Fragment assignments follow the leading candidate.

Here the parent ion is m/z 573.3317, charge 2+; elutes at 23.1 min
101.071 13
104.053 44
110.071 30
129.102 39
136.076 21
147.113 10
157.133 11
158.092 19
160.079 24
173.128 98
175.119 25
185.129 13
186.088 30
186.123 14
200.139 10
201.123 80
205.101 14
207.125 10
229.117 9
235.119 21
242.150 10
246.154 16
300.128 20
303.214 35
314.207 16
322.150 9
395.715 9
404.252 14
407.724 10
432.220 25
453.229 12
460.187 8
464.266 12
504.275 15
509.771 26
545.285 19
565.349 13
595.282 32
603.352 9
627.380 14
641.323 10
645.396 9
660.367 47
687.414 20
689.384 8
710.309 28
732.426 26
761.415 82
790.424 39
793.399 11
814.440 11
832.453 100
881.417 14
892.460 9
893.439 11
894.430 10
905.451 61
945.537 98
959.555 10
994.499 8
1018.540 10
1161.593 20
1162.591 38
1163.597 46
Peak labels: y1 = 175.119, y4 = 504.275, y5 = 603.352, y6 = 660.367, y7 = 761.415, y8 = 832.453, y9 = 945.537, b2 = 201.123, b3 = 314.207, y1-NH3 = 158.092, y8-H2O = 814.440, y8-H2O^2 = 407.724, y9-H2O^2 = 464.266, a2 = 173.128
Top hit: TVIATGVELSR
Conf.: secure, 99%
Modified residues: none
Calculated mass: 1144.6452 Da
Matched intensity: 39%
Bonds covered: 7 of 10
Taxon: Akkermansia muciniphila
Measured neutral mass: 1144.649 Da
Residues the ladder does not order: T1-V2, E8-S10
Further peaks fit a co-eluting peptide: GALDCLGVDKR (2+, m/z 573.80): b3 = 242.150, y2 = 303.214, b5 = 460.187, y6 = 687.414, y7 = 790.424, y8 = 905.451, y9 = 1018.540

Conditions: Material from Akkermansia muciniphila ATCC BAA-835 was analysed. Sample conditions: strain: MucT (ATCC BAA-835); material: cells; medium: basal medium; treatment: vehicle control; time: 12 h. Proteins were subjected to digestion with trypsin. Spectra were acquired by HCD fragmentation; the instrument was Orbitrap Exploris 480.